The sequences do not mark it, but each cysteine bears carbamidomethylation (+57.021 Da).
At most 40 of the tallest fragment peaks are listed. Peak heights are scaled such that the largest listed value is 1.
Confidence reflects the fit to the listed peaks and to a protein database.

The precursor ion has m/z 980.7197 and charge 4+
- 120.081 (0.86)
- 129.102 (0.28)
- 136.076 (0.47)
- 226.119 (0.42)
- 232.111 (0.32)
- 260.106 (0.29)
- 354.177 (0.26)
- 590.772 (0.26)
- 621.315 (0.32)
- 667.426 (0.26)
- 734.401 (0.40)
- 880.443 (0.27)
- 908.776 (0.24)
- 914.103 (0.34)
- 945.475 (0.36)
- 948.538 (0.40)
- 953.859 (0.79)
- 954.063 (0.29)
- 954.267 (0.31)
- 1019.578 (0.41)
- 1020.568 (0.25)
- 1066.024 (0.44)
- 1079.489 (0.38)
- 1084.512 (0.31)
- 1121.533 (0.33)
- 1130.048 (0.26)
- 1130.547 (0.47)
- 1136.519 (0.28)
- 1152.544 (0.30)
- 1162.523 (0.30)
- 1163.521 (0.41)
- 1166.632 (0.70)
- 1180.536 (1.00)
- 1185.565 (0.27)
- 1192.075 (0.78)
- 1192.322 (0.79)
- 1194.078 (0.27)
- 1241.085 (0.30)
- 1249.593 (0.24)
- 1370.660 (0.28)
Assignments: 1180.536 [b11+], 120.081 [immonium F], 1166.632 [y10+], 136.076 [immonium Y], 1130.547 [y19++ isotope], 1066.024 [y18++], 226.119 [int PQ], 1163.521 [b11-NH3+], 1019.578 [y9+], 734.401 [y6+], 948.538 [y8+], 1079.489 [b10+], 914.103 [y23+++], 1121.533 [y19-NH3++], 621.315 [y5+], 1162.523 [b11-H2O+], 1152.544 [a11+], 129.102 [y1-H2O+], 1370.660 [y23++], 880.443 [y15++], 1185.565 [y20-NH3++], 1194.078 [y20++], 590.772 [b11++], 1130.048 [y19++], 354.177 [int PQQ], 1249.593 [y21-NH3++]
Best hit: FPGFDRSGSQTPQQQQNQEDYAMLFATLISRCAK, good, 90%
PTMs: only the fixed ones
Chemical formula: C169H259N49O55S2
Matched intensity: 65%
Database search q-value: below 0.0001
Protein: Mediator of RNA polymerase II transcription subunit 21 (LOC113502762, A0A7E5WHK8)
Organism: Trichoplusia ni
Order not shown by the fragments: F1-Q10, P12-Q14, N17-E19, D20-L24, T27-L28, S30-K34

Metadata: Organism(s): Trichoplusia ni. Sample conditions: strain: High Five cells; material: purified recombinant human UBR4/KCMF1/CALM1 complex with copurified insect proteins; extract: HisTrap affinity and size-exclusion purification. The peptides come from proteins digested with trypsin. The instrument in this experiment was Orbitrap Exploris 480; ions were fragmented by HCD.